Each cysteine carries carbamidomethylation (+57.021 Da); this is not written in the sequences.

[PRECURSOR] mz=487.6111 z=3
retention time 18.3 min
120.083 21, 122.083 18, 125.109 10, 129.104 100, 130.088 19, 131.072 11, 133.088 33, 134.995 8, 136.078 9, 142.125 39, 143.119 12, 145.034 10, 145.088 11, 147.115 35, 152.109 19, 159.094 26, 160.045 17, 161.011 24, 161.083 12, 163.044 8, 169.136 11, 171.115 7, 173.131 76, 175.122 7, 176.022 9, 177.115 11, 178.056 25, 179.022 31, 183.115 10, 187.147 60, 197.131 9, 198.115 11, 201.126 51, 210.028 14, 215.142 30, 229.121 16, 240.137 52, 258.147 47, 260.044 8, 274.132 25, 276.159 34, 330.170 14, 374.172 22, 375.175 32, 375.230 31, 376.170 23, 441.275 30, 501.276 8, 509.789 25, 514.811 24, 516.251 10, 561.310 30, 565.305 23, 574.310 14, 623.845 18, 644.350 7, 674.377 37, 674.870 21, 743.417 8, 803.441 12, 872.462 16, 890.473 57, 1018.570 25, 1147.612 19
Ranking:
1. LTVEKSELWVEK, probability 90%
PTMs: none
Mass error: +13.1 ppm
Explained intensity: 45%
Bond coverage: 9 of 11
Precursor neutral mass: 1459.811 Da
Fragment annotation: {"129.104": "y1-H2O", "130.088": "y1-NH3", "147.115": "y1", "159.094": "Imm-W", "187.147": "a2", "197.131": "b2-H2O", "215.142": "b2", "258.147": "y2-H2O", "276.159": "y2", "330.170": "int TVE", "375.230": "y3", "501.276": "y8-NH3²⁺", "509.789": "y8²⁺", "516.251": "int SELW", "561.310": "y4", "565.305": "y9-H2O²⁺", "574.310": "y9²⁺", "623.845": "y10²⁺", "803.441": "y6", "872.462": "y7-H2O", "890.473": "y7", "1018.570": "y8", "1147.612": "y9"}

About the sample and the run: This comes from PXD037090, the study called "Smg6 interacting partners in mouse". The sample originates from Mus musculus. The study asks how the NMD endonuclease SMG6 acts in male germ cells and whether it links to the chromatoid body and the piRNA pathway. Testis lysates from adult mice were immunoprecipitated with anti-SMG6, anti-SMG7 or rabbit IgG control, and the bound proteins were identified by mass spectrometry. Experimental condition: material: testis lysate; treatment: immunoprecipitation with anti-SMG7. Proteins were subjected to digestion with trypsin. Data were collected with HCD fragmentation on LTQ Orbitrap Elite.